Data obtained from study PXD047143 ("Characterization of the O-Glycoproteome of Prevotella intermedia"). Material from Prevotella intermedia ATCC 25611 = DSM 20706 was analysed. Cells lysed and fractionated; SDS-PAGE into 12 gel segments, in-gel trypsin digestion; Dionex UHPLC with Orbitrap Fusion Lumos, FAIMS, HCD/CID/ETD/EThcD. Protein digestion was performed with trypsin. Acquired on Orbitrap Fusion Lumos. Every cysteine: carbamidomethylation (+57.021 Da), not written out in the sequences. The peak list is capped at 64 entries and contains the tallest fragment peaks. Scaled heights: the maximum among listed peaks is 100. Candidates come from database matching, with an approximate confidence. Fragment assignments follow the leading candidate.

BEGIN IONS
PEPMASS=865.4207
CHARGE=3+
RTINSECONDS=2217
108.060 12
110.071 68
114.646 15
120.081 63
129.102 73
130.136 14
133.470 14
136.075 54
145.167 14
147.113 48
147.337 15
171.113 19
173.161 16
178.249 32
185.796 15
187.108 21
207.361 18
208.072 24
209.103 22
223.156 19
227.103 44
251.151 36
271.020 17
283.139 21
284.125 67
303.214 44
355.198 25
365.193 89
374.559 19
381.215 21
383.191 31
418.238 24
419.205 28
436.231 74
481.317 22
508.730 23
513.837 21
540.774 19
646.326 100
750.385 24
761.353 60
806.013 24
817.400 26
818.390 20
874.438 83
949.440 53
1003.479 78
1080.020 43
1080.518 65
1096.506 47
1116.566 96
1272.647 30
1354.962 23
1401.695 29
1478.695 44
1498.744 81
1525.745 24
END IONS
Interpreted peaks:
ion	m/z
y1 +K	147.11
y2 +R	303.21
y3 +D	418.24
y5 +NN	646.33
y6 +N(+0.98)	761.35
y7 +L	874.44
y8 +E	1003.48
y9 +I	1116.57
y11 +GV	1272.65
y12 +E	1401.70
y13 +P	1498.74
y19++	1080.02
b3 +LNH	365.19
b4 +A	436.23
b9	949.44
b10 +F	1096.51
b14	1478.70
y1-H2O	129.10
b4-NH3	419.21
int(HA)	209.10
int(PE)	227.10
int(PEG)	284.13
int(PEGV)	383.19
imm H	110.07
imm F	120.08
y19++ 13C	1080.52
What it could be: {"LNHAPEATDFPEGVIELN(+0.98)NNDRK": "fairly confident", "LNHAPEATDFPEGVIELNNN(+0.98)DRK": "doubtful"}
Too few site-determining ions to place the modification firmly.
Monoisotopic mass: 2593.2409 Da
Error: -0.2 ppm
Matched intensity: 69%
Backbone bonds with an ion: 14 of 22
Neutral mass: 2593.240 Da
Order not fixed by the main ion series: L1-H3, P5-D9, G13-V14